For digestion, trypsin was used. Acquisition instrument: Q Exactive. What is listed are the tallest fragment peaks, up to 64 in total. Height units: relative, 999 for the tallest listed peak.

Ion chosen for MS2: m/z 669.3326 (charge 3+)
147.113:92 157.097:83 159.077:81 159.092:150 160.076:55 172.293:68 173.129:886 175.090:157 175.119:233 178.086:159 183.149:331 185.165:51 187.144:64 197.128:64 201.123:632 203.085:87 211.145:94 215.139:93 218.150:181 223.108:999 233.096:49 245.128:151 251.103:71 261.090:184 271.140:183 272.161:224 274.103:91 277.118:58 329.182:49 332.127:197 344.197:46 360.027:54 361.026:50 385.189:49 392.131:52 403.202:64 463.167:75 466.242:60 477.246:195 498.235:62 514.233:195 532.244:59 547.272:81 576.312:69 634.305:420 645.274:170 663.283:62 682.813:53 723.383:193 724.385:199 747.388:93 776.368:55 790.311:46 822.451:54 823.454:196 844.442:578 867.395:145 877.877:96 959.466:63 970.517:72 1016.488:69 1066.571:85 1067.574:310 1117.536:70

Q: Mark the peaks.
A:
147.113  y1
218.150  y2
547.272  y5
634.305  y6
747.388  y7
844.442  y8
959.466  y9
1016.488  y10
1117.536  y11
201.123  b2
272.161  b3
403.202  b4
532.244  b5
663.283  b6
776.368  b7
329.182  y3-H2O
385.189  b4-H2O
514.233  b5-H2O
645.274  b6-H2O
173.129  a2
159.077  int(TG)
175.090  int(AM-CO)
183.149  int(PI-CO)
187.144  int(LT-CO)
197.128  int(LT-H2O)
203.085  int(AM)
211.145  int(PI)
215.139  int(LT)
233.096  int(ME-CO)
261.090  int(ME)
274.103  int(TGD)
332.127  int(AME)
392.131  int(MEM)
463.167  int(AMEM)

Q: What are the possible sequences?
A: SLAMEMILTGDPISAEEAK [almost certain, 99%]